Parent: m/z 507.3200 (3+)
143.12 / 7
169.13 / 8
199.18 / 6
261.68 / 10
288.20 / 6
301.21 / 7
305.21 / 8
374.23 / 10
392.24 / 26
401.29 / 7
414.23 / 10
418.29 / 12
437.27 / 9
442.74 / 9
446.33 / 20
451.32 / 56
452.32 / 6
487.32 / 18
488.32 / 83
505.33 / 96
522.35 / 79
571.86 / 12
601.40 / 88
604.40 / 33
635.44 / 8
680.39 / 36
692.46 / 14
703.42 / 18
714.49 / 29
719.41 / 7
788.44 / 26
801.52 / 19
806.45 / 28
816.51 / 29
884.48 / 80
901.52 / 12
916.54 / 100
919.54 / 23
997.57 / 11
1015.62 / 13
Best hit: [iTRAQ8plex]-SIVN[Deamidated]SIISLIR
Est. probability: 0.99
Modifications: an iTRAQ 8-plex tag on the N-terminus and deamidation on N4; Chemical formula: C61[13C]7H122N17[15N]O20; Error: +6.2 ppm; Matched intensity: 57%; Protein's organism: Phaeodactylum tricornutum; Precursor neutral mass: 1518.938 Da; Order not shown by the fragments: I10-R11
Fragment annotation:
  288.20 y2
  401.29 y3
  488.32 y4
  601.40 y5
  301.21 y5++
  714.49 y6
  801.52 y7
  916.54 y8
  1015.62 y9
  392.24 b1
  505.33 b2
  604.40 b3
  806.45 b5
  919.54 b6
  487.32 b2-H2O
  788.44 b5-H2O
  901.52 b6-H2O

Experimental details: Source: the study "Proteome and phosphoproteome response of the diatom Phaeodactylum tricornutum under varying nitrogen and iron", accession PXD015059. Sample species: Phaeodactylum tricornutum. The sample: material: cells. Cleaved with trypsin. Instrument | LTQ Orbitrap Velos.